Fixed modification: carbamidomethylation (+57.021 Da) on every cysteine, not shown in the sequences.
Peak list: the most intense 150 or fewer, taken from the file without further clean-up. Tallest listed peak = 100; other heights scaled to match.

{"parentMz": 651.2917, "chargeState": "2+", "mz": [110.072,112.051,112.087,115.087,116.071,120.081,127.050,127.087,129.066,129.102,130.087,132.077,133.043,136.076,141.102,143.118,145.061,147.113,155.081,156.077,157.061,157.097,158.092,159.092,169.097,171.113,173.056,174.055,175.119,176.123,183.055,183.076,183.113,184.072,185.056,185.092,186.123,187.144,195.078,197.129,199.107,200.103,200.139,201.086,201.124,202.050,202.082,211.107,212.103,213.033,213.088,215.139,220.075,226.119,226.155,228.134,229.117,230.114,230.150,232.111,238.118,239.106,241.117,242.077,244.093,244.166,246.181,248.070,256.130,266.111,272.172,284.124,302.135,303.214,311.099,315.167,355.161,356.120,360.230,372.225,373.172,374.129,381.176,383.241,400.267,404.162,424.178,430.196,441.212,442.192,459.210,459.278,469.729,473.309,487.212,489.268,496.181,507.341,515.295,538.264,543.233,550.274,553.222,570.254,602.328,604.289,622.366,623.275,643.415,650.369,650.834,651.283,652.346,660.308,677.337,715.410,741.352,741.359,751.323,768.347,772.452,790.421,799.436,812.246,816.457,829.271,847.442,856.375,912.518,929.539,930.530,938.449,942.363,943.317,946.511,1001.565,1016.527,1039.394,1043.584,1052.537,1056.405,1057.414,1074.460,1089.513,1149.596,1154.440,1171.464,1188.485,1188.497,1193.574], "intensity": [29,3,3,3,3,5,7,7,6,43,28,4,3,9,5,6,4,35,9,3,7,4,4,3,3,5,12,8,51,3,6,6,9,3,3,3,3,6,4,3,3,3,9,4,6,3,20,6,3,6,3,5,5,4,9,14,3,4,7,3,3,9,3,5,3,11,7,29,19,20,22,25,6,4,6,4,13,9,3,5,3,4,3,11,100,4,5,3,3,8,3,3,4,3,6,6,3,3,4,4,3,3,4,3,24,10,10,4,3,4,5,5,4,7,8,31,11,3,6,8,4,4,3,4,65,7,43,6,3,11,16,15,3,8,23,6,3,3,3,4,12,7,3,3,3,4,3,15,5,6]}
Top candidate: INW[+31.9898]DHDENVK
Confidence: fairly confident, 90%
Close rivals: none close
Modified residues: dioxidation on W3
Calculated mass: 1300.5684 Da
Mass error: +0.3 ppm
Explained intensity: 18%
Backbone bonds with an ion: 9 of 9
Measured neutral mass: 1300.569 Da
Residues whose order the peaks leave open: none
Peak assignments:
y1-H2O 129.102
y1 147.113
H immonium 110.072
y1-NH3 130.087
b2 228.134
b8 1056.405
y6 741.352
y5 604.289
a2 200.139
y2 246.181
b8 isotope 1057.414
y4 489.268
y7 856.375
b2-NH3 211.107
y9 1188.497
W immonium 159.092
y9-NH3 1171.464
b7 942.363

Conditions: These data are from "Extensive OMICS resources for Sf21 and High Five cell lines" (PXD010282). Species listed for the study: Spodoptera frugiperda and Trichoplusia ni. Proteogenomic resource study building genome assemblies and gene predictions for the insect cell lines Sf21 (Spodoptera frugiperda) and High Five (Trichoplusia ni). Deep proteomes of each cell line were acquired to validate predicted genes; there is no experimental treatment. Experimental condition: strain: Sf21; material: cells; extract: tryptic peptides, high pH reversed-phase prefractionated; method: MaxQuant Andromeda peak list, HCD FTMS. Protease used: trypsin. Fragments with a clear isotope pattern were recalculated as singly charged ions.